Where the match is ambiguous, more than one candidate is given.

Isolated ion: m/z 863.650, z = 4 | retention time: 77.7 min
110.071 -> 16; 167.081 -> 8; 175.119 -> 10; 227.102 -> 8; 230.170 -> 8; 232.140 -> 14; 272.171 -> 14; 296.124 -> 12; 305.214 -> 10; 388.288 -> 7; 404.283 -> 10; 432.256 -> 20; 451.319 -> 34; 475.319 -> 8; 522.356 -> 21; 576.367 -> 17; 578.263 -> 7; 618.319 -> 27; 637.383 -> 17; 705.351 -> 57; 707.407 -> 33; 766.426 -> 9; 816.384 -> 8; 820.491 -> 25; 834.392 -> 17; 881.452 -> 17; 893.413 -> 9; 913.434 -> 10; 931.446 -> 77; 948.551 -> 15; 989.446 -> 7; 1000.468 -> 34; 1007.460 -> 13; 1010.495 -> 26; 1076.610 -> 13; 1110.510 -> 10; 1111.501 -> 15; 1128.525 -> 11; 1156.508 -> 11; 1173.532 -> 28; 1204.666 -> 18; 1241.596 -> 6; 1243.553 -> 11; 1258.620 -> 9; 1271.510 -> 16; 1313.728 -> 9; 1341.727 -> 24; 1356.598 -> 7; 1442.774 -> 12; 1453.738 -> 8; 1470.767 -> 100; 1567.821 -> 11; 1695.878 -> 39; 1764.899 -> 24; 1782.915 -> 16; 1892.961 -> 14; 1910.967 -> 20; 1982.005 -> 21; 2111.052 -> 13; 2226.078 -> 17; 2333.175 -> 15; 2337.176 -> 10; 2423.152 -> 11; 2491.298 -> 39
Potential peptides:
#1 (tmtpro)-VATMLQQQHEPQSQAEDQS(ph)PESGESLGR | confident, 99%
PTMs: a TMTpro tag on the N-terminus and phosphorylation on S19
Monoisotopic mass: 3450.5683 Da
Backbone bonds with an ion: 24 of 27
Protein match: SZT2 subunit of KICSTOR complex (Szt2, D3ZUQ8)
Protein's organism: Rattus norvegicus
Neutral mass: 3450.571 Da
Fragment annotation:
110.071 -> 16 imm(H); 167.081 -> 8 unknown; 175.119 -> 10 y1; 227.102 -> 8 EP internal; 230.170 -> 8 unknown; 232.140 -> 14 y2; 272.171 -> 14 unknown; 296.124 -> 12 unknown; 305.214 -> 10 intact tag; 388.288 -> 7 unknown; 404.283 -> 10 b1; 432.256 -> 20 y4; 451.319 -> 34 unknown; 475.319 -> 8 b2; 522.356 -> 21 unknown; 576.367 -> 17 b3; 578.263 -> 7 unknown; 618.319 -> 27 y6; 637.383 -> 17 unknown; 705.351 -> 57 y7; 707.407 -> 33 b4; 766.426 -> 9 unknown; 816.384 -> 8 y8-H2O; 820.491 -> 25 b5; 834.392 -> 17 y8; 881.452 -> 17 unknown; 893.413 -> 9 unknown; 913.434 -> 10 y9-H2O; 931.446 -> 77 y9; 948.551 -> 15 b6; 989.446 -> 7 unknown; 1000.468 -> 34 y10-H3PO4; 1007.460 -> 13 unknown; 1010.495 -> 26 unknown; 1076.610 -> 13 b7; 1110.510 -> 10 unknown; 1111.501 -> 15 unknown; 1128.525 -> 11 y11-H3PO4; 1156.508 -> 11 unknown; 1173.532 -> 28 unknown; 1204.666 -> 18 b8; 1241.596 -> 6 unknown; 1243.553 -> 11 y12-H3PO4; 1258.620 -> 9 unknown; 1271.510 -> 16 unknown; 1313.728 -> 9 a9; 1341.727 -> 24 b9; 1356.598 -> 7 unknown; 1442.774 -> 12 a10; 1453.738 -> 8 b10-NH3; 1470.767 -> 100 b10; 1567.821 -> 11 b11; 1695.878 -> 39 b12; 1764.899 -> 24 b13-H2O; 1782.915 -> 16 b13; 1892.961 -> 14 b14-H2O; 1910.967 -> 20 b14; 1982.005 -> 21 b15; 2111.052 -> 13 b16; 2226.078 -> 17 b17; 2333.175 -> 15 unknown; 2337.176 -> 10 unknown; 2423.152 -> 11 b19-H3PO4; 2491.298 -> 39 unknown

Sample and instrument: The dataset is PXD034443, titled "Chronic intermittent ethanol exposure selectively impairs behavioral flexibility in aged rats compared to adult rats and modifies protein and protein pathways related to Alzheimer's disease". Sample: Rattus norvegicus. The sample was digested using trypsin. Mass spectrometer: Q Exactive HF.